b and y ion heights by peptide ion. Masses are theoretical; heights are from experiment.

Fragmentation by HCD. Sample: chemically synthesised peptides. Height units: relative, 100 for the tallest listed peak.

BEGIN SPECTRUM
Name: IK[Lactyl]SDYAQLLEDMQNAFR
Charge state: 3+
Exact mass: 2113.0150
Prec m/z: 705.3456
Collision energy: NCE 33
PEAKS
1236.604:17 (y10);
1123.520:54 (y9);
1104.594:1 (b9);
1010.436:100 (y8);
991.509:14 (b8);
881.393:68 (y7);
878.425:48 (b7);
861.406:7 (b14²⁺);
766.366:46 (y6);
750.367:26 (b6);
679.330:46 (b5);
635.326:23 (y5);
617.322:3 (b10²⁺);
562.264:1 (y9²⁺);
516.266:12 (b4);
507.267:21 (y4);
496.258:5 (b8²⁺);
439.716:10 (b7²⁺);
401.239:5 (b3);
393.224:11 (y3);
383.687:1 (y6²⁺);
375.687:25 (b6²⁺);
340.169:2 (b5²⁺);
322.187:14 (y2);
314.207:15 (b2);
201.123:3 (b3²⁺);
175.119:18 (y1)
END SPECTRUM

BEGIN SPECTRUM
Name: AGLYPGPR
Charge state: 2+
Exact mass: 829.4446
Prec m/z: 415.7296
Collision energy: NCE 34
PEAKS
759.415:6 (y7);
702.393:4 (y6);
589.309:25 (y5);
426.246:100 (y4);
329.193:7 (y3);
295.158:1 (y5²⁺);
272.172:2 (y2);
242.150:13 (b3);
213.627:10 (y4²⁺);
175.119:14 (y1);
129.066:4 (b2)
END SPECTRUM

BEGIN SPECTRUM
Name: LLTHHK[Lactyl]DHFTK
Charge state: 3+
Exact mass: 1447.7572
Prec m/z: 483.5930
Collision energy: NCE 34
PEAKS
1121.549:8 (y8);
984.490:100 (y7);
917.484:8 (b7);
847.431:47 (y6);
668.344:51 (y10²⁺);
647.315:26 (y5);
611.802:80 (y9²⁺);
561.278:60 (y8²⁺);
532.288:42 (y4);
527.775:11 (b8²⁺);
492.749:52 (y7²⁺);
459.246:4 (b7²⁺);
424.219:3 (y6²⁺);
395.229:31 (y3);
328.223:2 (b3);
266.648:3 (y4²⁺);
248.160:58 (y2);
227.175:32 (b2);
147.113:35 (y1)
END SPECTRUM